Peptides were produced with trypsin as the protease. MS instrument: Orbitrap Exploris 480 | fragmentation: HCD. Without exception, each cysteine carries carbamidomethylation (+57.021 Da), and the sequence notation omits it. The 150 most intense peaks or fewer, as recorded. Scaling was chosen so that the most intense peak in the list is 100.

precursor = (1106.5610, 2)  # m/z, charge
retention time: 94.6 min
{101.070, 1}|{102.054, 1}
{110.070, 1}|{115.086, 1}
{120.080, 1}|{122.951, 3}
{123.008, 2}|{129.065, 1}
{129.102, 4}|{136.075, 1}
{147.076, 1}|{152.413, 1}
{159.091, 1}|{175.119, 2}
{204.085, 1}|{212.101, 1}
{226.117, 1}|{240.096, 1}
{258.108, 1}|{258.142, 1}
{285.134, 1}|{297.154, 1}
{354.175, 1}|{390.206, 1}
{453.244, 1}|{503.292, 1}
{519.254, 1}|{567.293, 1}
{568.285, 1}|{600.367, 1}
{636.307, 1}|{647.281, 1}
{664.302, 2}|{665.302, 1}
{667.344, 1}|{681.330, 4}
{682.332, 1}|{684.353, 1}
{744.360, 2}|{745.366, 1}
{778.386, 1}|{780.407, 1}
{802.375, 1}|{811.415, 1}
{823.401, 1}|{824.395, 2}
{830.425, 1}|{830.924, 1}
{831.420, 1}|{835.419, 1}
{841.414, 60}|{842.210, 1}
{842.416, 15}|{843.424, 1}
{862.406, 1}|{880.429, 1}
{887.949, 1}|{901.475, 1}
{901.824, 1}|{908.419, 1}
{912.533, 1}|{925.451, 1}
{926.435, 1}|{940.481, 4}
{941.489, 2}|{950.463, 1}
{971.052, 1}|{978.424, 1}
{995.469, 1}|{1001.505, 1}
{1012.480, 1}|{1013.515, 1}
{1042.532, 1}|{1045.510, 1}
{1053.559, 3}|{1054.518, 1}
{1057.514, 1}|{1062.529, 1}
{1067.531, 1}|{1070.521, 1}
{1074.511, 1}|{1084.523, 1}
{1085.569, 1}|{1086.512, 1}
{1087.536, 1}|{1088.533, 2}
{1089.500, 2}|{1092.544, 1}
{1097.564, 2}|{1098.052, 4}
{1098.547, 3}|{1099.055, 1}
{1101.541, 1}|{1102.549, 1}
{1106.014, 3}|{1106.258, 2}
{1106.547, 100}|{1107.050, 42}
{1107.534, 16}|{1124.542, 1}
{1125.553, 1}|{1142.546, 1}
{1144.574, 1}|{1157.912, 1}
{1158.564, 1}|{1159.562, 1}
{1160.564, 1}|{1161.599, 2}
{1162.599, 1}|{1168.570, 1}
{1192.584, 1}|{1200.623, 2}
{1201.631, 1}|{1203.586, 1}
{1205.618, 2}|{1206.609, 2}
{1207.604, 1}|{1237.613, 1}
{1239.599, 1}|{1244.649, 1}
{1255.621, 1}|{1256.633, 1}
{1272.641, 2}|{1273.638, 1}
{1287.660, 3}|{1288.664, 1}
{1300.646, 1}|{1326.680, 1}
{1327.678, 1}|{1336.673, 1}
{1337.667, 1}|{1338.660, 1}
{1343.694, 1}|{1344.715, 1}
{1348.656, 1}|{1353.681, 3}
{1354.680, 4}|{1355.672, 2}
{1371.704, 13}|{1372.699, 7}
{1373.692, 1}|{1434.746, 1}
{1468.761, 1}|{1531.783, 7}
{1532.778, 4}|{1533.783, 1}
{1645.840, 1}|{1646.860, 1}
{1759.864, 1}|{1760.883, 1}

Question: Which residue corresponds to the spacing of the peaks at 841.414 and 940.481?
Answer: The residue mass of valine (V) is 99.068, which matches the gap of 99.067.

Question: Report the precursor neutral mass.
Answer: Multiplying (m/z − 1.00728) by 2 gives a neutral mass of 2211.107 Da.

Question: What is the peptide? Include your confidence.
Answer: [Gln->pyro-Glu]-QVKNNNPFSFLVPPQESQR
Confidence in the match: 0.99

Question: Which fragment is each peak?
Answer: [(101.070, "immonium Q"), (102.054, "immonium E"), (120.080, "immonium F"), (175.119, "y_1"), (212.101, "int NP"), (226.117, "int PQ"), (240.096, "int QE-H2O"), (258.108, "int QE"), (390.206, "y_3"), (453.244, "b_4"), (519.254, "y_4"), (567.293, "b_5"), (664.302, "b_6-NH3"), (665.302, "b_6-NH3 M+1"), (681.330, "b_6"), (682.332, "b_6 M+1"), (744.360, "y_6"), (745.366, "y_6 M+1"), (778.386, "b_7"), (823.401, "y_7-H2O"), (824.395, "y_7-NH3"), (841.414, "y_7"), (842.416, "y_7 M+1"), (843.424, "y_7 M+2"), (880.429, "y_15++"), (908.419, "b_8-NH3"), (925.451, "b_8"), (940.481, "y_8"), (941.489, "y_8 M+1"), (995.469, "b_9-NH3"), (1001.505, "y_17++"), (1012.480, "b_9"), (1042.532, "y_18-NH3++"), (1053.559, "y_9"), (1097.564, "precursor-H2O++"), (1098.052, "precursor-NH3++"), (1098.547, "precursor-NH3++ M+1"), (1099.055, "precursor-NH3++ M+2"), (1142.546, "b_10-NH3"), (1159.562, "b_10"), (1160.564, "b_10 M+1"), (1200.623, "y_10"), (1201.631, "y_10 M+1"), (1255.621, "b_11-NH3"), (1256.633, "b_11-NH3 M+1"), (1272.641, "b_11"), (1273.638, "b_11 M+1"), (1287.660, "y_11"), (1288.664, "y_11 M+1"), (1353.681, "b_12-H2O"), (1354.680, "b_12-NH3"), (1371.704, "b_12"), (1372.699, "b_12 M+1"), (1373.692, "b_12 M+2"), (1434.746, "y_12"), (1468.761, "b_13"), (1531.783, "y_13"), (1532.778, "y_13 M+1"), (1533.783, "y_13 M+2"), (1645.840, "y_14"), (1759.864, "y_15")]

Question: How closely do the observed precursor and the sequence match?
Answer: Referenced to the computed m/z of 1106.5609, the error is +0.1 ppm.

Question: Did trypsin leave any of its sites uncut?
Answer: 1, C-terminal to K3.

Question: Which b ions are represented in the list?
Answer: b4, b5, b6, b7, b8, b9, b10, b11, b12 and b13.

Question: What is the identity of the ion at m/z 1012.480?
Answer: The ion b_9 gives the peak at m/z 1012.480; it corresponds to the first 9 residues (QVKNNNPFS), charge 1+.